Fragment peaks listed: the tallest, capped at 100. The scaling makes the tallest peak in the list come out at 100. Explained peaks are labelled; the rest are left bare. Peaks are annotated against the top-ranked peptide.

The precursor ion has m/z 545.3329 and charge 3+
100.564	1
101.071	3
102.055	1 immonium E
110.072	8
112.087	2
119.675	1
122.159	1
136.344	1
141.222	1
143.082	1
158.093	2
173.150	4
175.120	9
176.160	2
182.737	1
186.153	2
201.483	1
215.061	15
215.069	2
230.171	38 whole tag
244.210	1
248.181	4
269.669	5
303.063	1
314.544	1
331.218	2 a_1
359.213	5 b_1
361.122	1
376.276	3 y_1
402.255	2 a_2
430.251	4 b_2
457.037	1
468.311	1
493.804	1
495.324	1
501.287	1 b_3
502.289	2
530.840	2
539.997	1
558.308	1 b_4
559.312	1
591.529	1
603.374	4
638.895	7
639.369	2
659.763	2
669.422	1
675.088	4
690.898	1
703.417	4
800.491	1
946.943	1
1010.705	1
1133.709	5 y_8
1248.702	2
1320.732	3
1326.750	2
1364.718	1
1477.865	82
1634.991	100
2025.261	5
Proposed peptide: (+229.16)-EAAGAAGSGK(+229.16)K(+229.16) (fairly high, 90%)
Molecular formula: C62[13C]12H127N16[15N]3O21
Precursor mass error: +0.1 ppm
Intensity explained: 17%
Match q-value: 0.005
Protein: Hepatocyte nuclear factor 3-beta (FOXA2, Q9Y261)
Neutral mass: 1632.977 Da
Stretches of unproven order: A5-K10

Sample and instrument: Sample organism: Homo sapiens. Sample details: strain: iPSC line with NKX2-1 GFP and SFTPC tdTomato reporters; material: iPSC-derived alveolar epithelial type 2 cells; genotype: doxycycline-inducible KRAS G12D in AAVS1; extract: whole proteome; tmt mix: doxycycline vs vehicle. The proteins were cleaved with trypsin. The mass spectrometer used for acquisition was Q Exactive HF-X. The software merged each recognised isotope cluster into one peak at charge 1.